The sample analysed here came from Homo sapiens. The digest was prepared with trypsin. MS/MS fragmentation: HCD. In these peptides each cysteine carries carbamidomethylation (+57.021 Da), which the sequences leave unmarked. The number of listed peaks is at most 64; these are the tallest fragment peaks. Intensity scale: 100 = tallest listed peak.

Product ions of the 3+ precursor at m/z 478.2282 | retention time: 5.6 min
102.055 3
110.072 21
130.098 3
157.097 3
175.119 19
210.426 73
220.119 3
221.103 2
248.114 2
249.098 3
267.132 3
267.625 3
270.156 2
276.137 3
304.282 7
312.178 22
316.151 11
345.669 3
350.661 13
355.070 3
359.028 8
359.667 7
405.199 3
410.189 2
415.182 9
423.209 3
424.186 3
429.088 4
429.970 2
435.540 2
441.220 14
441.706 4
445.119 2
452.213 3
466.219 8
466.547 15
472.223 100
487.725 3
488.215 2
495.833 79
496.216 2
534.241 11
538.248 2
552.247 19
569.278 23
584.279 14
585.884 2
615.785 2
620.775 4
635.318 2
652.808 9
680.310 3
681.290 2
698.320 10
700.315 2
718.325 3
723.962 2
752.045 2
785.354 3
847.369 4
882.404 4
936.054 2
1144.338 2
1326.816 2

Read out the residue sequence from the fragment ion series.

Since the precursor at m/z 478.2282 has charge 3+, its neutral mass is 1431.663 Da.

y ions: C-terminus first, starting mass water plus a proton (19.018):
y1 175.119: +156.101 = R
y2 312.178: +137.059 = H
y3 441.220: +129.042 = E
y4 569.278: +128.058 = Q
y5 698.320: +129.042 = E
y6 785.354: +87.034 = S
y7 882.404: +97.050 = P
MH+ - last y ion: 550.27 = an unread stretch

What the steps support is {550.27}PSEQEHR; they leave the rest open.

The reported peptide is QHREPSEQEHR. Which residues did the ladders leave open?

550.27 Da is QHRE, whose residues add up to 550.261.
The peptide's calculated mass is 1431.660 Da.

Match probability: 99%
Peak assignments: 102.055 = immonium E, 110.072 = immonium H, 175.119 = y1, 248.114 = b2-H2O, 249.098 = b2-NH3, 267.132 = b4-H2O^2+, 267.625 = b4-NH3^2+, 276.137 = b4^2+, 312.178 = y2, 316.151 = b5-NH3^2+, 359.667 = b6-NH3^2+, 405.199 = b3-NH3, 423.209 = y3-H2O, 435.540 = y10^3+, 441.220 = y3, 441.706 = y7^2+, 472.223 = parent-H2O^3+, 487.725 = b8-H2O^2+, 488.215 = b8-NH3^2+, 534.241 = b4-NH3, 552.247 = y4-NH3, 569.278 = y4, 584.279 = y9^2+, 620.775 = b10-H2O^2+, 652.808 = y10^2+, 680.310 = y5-H2O, 681.290 = y5-NH3, 698.320 = y5, 718.325 = b6-NH3, 785.354 = y6, 847.369 = b7-NH3, 882.404 = y7